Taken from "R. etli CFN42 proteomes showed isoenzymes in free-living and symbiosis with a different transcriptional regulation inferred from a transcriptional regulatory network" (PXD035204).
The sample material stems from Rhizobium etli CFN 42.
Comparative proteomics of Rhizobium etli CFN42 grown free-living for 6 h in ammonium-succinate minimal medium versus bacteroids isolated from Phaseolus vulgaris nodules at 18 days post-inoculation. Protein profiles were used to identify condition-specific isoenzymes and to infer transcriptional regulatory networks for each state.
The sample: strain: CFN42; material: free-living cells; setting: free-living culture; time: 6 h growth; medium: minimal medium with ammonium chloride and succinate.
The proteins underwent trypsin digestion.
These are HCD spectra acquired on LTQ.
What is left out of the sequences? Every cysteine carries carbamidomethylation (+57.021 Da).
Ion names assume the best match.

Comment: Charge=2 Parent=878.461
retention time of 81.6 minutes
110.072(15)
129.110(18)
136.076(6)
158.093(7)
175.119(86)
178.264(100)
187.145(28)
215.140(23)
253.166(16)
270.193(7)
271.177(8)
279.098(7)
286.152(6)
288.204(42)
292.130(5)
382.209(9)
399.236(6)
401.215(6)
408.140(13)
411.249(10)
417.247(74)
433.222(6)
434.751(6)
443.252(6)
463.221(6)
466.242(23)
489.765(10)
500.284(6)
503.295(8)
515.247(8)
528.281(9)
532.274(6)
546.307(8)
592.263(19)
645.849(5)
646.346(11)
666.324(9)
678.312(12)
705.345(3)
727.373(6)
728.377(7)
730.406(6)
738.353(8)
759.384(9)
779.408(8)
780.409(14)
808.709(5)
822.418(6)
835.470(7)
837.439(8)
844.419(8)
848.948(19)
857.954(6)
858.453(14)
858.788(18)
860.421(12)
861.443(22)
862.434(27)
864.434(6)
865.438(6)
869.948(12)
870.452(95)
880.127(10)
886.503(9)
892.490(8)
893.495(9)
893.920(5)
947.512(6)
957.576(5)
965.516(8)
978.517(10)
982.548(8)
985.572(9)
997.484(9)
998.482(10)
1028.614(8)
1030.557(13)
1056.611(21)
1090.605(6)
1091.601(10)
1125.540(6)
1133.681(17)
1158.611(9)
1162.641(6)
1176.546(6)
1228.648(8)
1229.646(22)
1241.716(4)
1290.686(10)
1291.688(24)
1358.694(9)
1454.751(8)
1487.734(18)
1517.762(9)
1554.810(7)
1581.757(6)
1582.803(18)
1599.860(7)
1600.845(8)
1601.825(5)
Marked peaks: imm H 110.072; imm Y 136.076; y1-NH3 158.093; y1 175.119; b2-NH3 253.166; b2 270.193; y2-NH3 286.152; b3-NH3 382.209; b3 399.236; y3 466.242; a4 500.284; b4 528.281; b11++ 645.849; y5 666.324; b6 727.373; y6 779.408; b7 864.434; b7 iso1 865.438; parent-NH3++ 869.948; y7 892.490; y7 iso1 893.495; b9 1090.605; y10 1228.648; b11 1290.686
Suggested sequence: LREEAQHLLAEYQR (almost certain, 99%)
Molecular formula: C76H122N24O24
Protein match: ATP synthase subunit b 1 (atpF1, Q2KBV8)
Location: 52-65
Residues the ladder does not order: L1-R2, A5-Q6, A10-E11, Y12-Q13